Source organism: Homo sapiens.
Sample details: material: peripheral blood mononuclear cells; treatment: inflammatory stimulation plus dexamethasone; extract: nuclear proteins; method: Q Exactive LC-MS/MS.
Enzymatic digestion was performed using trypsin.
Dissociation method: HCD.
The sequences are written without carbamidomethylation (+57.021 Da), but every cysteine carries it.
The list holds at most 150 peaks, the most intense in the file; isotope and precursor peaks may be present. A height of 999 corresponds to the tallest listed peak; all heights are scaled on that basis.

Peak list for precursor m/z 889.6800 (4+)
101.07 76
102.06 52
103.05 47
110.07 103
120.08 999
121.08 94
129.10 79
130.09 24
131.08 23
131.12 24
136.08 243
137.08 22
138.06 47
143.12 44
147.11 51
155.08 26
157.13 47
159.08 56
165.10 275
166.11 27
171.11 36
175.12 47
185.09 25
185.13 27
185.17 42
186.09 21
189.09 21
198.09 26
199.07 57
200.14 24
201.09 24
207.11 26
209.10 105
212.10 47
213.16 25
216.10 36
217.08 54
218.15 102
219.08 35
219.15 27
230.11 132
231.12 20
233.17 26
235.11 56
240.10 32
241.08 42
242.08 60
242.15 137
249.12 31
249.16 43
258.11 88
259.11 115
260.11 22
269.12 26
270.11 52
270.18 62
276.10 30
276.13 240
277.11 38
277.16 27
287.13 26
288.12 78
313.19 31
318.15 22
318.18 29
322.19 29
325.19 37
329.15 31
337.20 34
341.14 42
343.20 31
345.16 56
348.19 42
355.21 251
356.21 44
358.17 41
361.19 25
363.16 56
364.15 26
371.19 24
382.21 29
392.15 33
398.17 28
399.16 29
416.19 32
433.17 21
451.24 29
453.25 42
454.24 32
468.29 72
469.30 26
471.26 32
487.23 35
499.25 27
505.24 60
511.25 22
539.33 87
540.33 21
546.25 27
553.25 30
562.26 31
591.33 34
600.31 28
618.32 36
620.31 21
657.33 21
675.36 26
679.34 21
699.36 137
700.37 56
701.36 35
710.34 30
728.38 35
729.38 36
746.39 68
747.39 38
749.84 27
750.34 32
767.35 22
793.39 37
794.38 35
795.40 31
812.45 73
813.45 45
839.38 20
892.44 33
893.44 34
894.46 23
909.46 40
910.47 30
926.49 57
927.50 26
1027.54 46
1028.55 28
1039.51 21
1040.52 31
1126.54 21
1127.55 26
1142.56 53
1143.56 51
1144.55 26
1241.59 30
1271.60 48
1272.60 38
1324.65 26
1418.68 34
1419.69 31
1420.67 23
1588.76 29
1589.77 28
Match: [+42.0106]-FQSSAVMALQEASEAYLVGLFEDTNLCAIHAK
Confidence: very likely, 90%
Modifications: acetylation on the N-terminus | Chemical formula: C157H243N39O51S2 | Share of listed intensity explained: 46% | Cleavages seen: 14 of 31 | Source protein: Histone H3.2 (H3C15, Q71DI3) | Organism: Homo sapiens | Residues whose order the peaks leave open: F1-Q2, S3-G19
Annotation: 101.07 [imm(Q)], 102.06 [imm(E)], 110.07 [imm(H)], 120.08 [imm(F)], 121.08 [imm(F)+i], 129.10 [y1-18], 130.09 [y1-17], 136.08 [imm(Y)], 137.08 [imm(Y)+i], 147.11 [y1], 200.14 [y2-18], 218.15 [y2], 219.15 [y2+i], 270.11 [internal-EAS-18], 270.18 [internal-LVG], 288.12 [internal-EAS], 313.19 [internal-ALQ], 318.15 [b2], 318.18 [internal-GLF], 322.19 [internal-AIH], 329.15 [internal-QEA], 337.20 [y3-18], 348.19 [internal-AYL], 355.21 [y3], 356.21 [y3+i], 364.15 [internal-EAY], 371.19 [internal-LQE], 392.15 [internal-FED], 468.29 [y4], 469.30 [y4+i], 511.25 [y13^3], 539.33 [y5], 540.33 [y5+i], 699.36 [y6], 700.37 [y6+i], 812.45 [y7], 813.45 [y7+i], 909.46 [y8-17], 910.47 [y8-17+i], 926.49 [y8], 927.50 [y8+i], 1027.54 [y9], 1028.55 [y9+i], 1142.56 [y10], 1143.56 [y10+i], 1271.60 [y11], 1272.60 [y11+i], 1418.68 [y12]